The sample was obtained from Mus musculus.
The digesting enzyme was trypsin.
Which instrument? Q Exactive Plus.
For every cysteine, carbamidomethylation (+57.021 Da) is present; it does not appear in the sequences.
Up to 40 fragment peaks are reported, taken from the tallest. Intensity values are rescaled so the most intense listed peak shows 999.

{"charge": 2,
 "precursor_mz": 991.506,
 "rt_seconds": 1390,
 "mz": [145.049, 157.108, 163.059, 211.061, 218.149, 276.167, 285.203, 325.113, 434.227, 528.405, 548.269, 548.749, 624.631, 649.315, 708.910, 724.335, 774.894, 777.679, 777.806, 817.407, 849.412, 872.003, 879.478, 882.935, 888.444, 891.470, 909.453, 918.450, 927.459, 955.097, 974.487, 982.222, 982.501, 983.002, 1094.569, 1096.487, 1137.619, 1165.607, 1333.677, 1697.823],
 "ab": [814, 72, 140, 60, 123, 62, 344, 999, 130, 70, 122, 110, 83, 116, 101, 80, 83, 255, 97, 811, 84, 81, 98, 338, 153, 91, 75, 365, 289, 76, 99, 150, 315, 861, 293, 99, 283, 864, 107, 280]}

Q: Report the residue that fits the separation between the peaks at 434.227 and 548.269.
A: The separation is 114.042, consistent with asparagine (N) at residue mass 114.043.

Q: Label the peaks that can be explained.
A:
218.15,y_2 +AK
434.23,y_4 +SE
548.27,y_5 +N
649.32,y_6 +T
817.41,y_8 +PA
888.44,y_9 +A
1697.82,y_17
849.41,y_17 2+
285.20,b_2 +RK
879.48,b_8
1094.57,b_10 +SQ
1165.61,b_11 +A
1333.68,b_13 +PA
774.89,b_15 2+ +TN
882.94,b_17 2+ +SE
918.45,b_18 2+ +A
909.45,b_18-H2O 2+
1137.62,a_11
982.50,prec-H2O 2+
983.00,prec-NH3 2+

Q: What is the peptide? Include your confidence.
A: {"RKPPTANNSQAPATNSEAK": 0.99}

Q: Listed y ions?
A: y2, y4, y5, y6, y8, y9 and y17.

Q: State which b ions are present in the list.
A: b2, b8, b10, b11, b13, b15, b17 and b18.

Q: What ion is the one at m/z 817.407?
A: The annotation at m/z 817.407 is y_8, which stands for the last 8 residues (PATNSEAK), charge 1+.

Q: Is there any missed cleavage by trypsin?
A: The count is 1, after R1.